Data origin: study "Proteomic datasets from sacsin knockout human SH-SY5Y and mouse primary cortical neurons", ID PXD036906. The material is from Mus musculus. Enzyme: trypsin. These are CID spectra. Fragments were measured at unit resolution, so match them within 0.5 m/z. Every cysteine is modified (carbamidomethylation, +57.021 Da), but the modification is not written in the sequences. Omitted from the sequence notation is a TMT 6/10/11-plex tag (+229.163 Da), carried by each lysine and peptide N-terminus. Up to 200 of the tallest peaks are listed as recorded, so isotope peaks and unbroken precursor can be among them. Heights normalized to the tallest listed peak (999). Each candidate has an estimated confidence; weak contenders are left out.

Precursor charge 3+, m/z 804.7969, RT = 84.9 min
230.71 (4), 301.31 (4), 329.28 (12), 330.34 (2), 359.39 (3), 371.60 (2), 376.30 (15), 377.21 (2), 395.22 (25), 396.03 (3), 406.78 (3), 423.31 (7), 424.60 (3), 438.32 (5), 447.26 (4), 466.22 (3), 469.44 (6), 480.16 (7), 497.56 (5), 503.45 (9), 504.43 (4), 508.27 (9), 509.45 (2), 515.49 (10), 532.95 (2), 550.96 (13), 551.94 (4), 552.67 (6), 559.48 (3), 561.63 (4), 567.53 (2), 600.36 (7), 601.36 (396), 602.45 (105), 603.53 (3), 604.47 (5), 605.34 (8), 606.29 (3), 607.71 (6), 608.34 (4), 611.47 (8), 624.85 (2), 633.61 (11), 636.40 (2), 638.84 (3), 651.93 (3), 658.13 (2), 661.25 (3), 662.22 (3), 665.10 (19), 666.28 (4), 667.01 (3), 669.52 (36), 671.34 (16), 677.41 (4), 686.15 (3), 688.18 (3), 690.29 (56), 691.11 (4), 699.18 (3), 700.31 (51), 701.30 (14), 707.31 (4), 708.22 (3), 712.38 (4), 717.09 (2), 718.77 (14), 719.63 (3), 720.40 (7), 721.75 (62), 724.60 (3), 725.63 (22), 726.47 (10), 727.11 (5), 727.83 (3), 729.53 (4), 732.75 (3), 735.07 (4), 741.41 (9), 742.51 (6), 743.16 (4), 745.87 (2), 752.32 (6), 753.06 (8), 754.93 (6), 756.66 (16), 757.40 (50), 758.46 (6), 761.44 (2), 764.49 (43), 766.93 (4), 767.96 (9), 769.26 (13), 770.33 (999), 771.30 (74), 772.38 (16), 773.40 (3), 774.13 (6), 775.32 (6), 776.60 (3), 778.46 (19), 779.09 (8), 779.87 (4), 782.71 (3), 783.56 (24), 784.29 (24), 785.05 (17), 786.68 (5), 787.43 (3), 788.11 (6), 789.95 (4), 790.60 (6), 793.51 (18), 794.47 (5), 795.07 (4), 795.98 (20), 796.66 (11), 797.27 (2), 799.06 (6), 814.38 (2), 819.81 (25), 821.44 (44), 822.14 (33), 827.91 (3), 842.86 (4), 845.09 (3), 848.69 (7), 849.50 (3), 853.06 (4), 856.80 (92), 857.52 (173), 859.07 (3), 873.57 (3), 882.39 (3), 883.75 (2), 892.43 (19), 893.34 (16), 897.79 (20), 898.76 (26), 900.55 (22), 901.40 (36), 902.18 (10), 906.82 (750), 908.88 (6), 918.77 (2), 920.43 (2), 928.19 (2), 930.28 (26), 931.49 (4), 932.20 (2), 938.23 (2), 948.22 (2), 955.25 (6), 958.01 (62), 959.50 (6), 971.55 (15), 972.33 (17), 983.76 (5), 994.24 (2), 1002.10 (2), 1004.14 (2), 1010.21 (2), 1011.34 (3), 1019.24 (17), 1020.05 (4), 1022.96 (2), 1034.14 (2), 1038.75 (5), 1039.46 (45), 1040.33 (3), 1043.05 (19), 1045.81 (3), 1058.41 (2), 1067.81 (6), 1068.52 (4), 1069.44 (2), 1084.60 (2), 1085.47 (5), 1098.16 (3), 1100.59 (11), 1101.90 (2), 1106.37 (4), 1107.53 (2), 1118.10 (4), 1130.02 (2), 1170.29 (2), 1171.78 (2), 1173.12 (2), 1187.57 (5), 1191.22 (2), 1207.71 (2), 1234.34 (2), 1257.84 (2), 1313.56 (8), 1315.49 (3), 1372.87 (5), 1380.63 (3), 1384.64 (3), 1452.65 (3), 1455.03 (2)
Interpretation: VPGQPHIAANNLAEAVPGAK - near certain, 99%
Mods: only the fixed ones; Elemental formula: C102[13C]8H180N28[15N]2O30; Precursor mass error: -0.1 ppm; Explained intensity: 40%; Bonds covered: 7 of 19; From protein: Armadillo repeat containing, X-linked 4 (Armcx4, E9PWM3); Position in protein: 319-338; Species: Mus musculus; Precursor neutral mass: 2411.369 Da; Stretches of unproven order: V1-Q4, P5-H6, I7-L12, P17-K20
Peak assignments: [(601.36, "y4"), (700.31, "y5"), (900.55, "y7"), (784.29, "y14^2+"), (901.40, "y16^2+"), (721.75, "b12^2+"), (757.40, "b13^2+"), (821.44, "b14^2+"), (856.80, "b15^2+"), (906.82, "b16^2+"), (690.29, "b5-H2O"), (602.45, "y4 iso1"), (691.11, "b5-H2O iso1"), (701.30, "y5 iso1")]